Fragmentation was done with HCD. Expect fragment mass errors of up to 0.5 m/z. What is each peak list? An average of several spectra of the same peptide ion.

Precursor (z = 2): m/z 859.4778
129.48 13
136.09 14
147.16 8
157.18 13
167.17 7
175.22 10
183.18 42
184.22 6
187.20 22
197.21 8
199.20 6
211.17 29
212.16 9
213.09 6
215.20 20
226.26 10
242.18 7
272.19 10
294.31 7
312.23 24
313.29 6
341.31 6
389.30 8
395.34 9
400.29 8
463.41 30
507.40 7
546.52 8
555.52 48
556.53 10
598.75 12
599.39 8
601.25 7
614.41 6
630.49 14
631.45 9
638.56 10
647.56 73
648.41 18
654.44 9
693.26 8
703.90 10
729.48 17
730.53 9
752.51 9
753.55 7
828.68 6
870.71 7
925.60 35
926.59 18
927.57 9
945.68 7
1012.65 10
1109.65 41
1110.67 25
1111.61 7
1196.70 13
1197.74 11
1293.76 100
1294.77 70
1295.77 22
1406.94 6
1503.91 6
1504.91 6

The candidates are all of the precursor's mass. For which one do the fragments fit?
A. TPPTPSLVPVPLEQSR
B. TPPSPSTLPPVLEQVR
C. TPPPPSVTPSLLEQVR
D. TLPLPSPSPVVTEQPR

D
Match counts for b and y ions: 6 for A, 2 for B, 3 for C and 21 for D.

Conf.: 99%
Identified fragments: 157.18 -> y1-H2O, 175.22 -> y1, 187.20 -> a2, 197.21 -> b2-H2O, 215.20 -> b2, 272.19 -> y2, 294.31 -> b3-H2O, 312.23 -> b3, 400.29 -> y3, 463.41 -> y8++, 546.52 -> y10-H2O++, 555.52 -> y10++, 598.75 -> y11++, 630.49 -> y5, 638.56 -> y12-H2O++, 647.56 -> y12++, 703.90 -> y13++, 729.48 -> y6, 730.53 -> y6 iso1, 752.51 -> y14++, 828.68 -> y7, 925.60 -> y8, 926.59 -> y8 iso1, 1012.65 -> y9, 1109.65 -> y10, 1110.67 -> y10 iso1, 1196.70 -> y11, 1197.74 -> y11 iso1, 1293.76 -> y12, 1294.77 -> y12 iso1, 1406.94 -> y13, 1503.91 -> y14, 1504.91 -> y14 iso1